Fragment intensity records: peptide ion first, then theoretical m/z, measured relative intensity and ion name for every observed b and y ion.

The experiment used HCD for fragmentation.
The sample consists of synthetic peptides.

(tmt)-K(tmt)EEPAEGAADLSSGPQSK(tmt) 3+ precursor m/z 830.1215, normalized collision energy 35
344.713 [13] = y4++; 358.739 [7] = b2++; 373.224 [3] = y5++; 376.276 [28] = y1; 423.260 [22] = b3++;
463.308 [36] = y2; 471.787 [9] = b4++; 507.305 [15] = b5++; 571.827 [25] = b6++; 587.428 [4] = b1;
591.366 [10] = y3; 600.337 [33] = b7++; 635.856 [30] = b8++; 671.374 [15] = b9++; 688.419 [31] = y4;
716.471 [7] = b2; 728.888 [100] = b10++; 745.441 [34] = y5; 785.430 [12] = b11++; 828.946 [7] = b12++;
832.473 [30] = y6; 845.513 [19] = b3; 919.505 [34] = y7; 942.566 [1] = b4; 1013.603 [6] = b5;
1032.589 [12] = y8; 1142.646 [9] = b6; 1147.616 [9] = y9; 1199.667 [4] = b7; 1218.653 [6] = y10;
1270.704 [6] = b8; 1289.690 [1] = y11; 1341.741 [3] = b9; 1346.711 [4] = y12; 1456.768 [12] = b10;
1569.852 [1] = b11; 1643.844 [3] = y15

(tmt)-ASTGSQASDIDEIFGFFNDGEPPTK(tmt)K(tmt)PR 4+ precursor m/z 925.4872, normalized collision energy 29
175.119 [2] = y1; 272.172 [5] = y2; 301.207 [3] = b1; 388.239 [4] = b2; 427.952 [11] = y7+++;
489.287 [5] = b3; 489.973 [13] = y9+++; 546.308 [12] = b4; 592.898 [2] = y6++; 629.430 [2] = y3;
633.341 [13] = b5; 641.424 [54] = y7++; 664.375 [3] = y13+++; 683.383 [3] = y14+++; 705.945 [2] = y8++;
732.405 [17] = y15+++; 734.456 [49] = y9++; 761.399 [34] = b6; 770.100 [5] = y16+++; 791.969 [8] = y10++;
813.114 [3] = y17+++; 832.436 [33] = b7; 848.991 [20] = y11++; 851.456 [2] = y18+++; 889.151 [3] = y19+++;
919.468 [19] = b8; 922.525 [32] = y12++; 927.494 [1] = y20+++; 956.504 [2] = y21+++; 996.059 [22] = y13++;
1024.570 [89] = y14++; 1034.495 [61] = b9; 1098.104 [100] = y15++; 1147.579 [17] = b10; 1154.646 [22] = y16++;
1184.788 [2] = y6; 1219.168 [13] = y17++; 1262.606 [12] = b11; 1276.681 [24] = y18++; 1281.841 [19] = y7;
1333.223 [5] = y19++; 1390.737 [3] = y20++; 1391.649 [33] = b12; 1434.253 [4] = y21++; 1467.905 [5] = y9;
1504.733 [9] = b13; 1651.801 [2] = b14; 1696.975 [1] = y11; 1708.823 [1] = b15

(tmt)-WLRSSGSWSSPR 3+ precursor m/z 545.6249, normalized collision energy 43
175.119 [100] = y1; 272.172 [40] = y2; 343.221 [10] = b3++; 359.204 [19] = y3; 416.250 [74] = b1;
446.236 [52] = y4; 458.764 [8] = b6++; 502.280 [17] = b7++; 529.334 [44] = b2; 595.319 [8] = b8++;
610.313 [3] = y11++; 632.315 [16] = y5; 685.435 [6] = b3; 719.347 [12] = y6; 776.369 [20] = y7;
863.401 [16] = y8; 950.433 [23] = y9; 1003.552 [9] = b7

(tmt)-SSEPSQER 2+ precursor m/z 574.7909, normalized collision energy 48
175.119 [100] = y1; 304.162 [12] = y2; 317.202 [24] = b1; 404.234 [36] = b2; 432.220 [8] = y3;
519.252 [3] = y4; 533.277 [79] = b3; 616.305 [50] = y5; 630.330 [9] = b4; 717.362 [11] = b5;
832.380 [4] = y7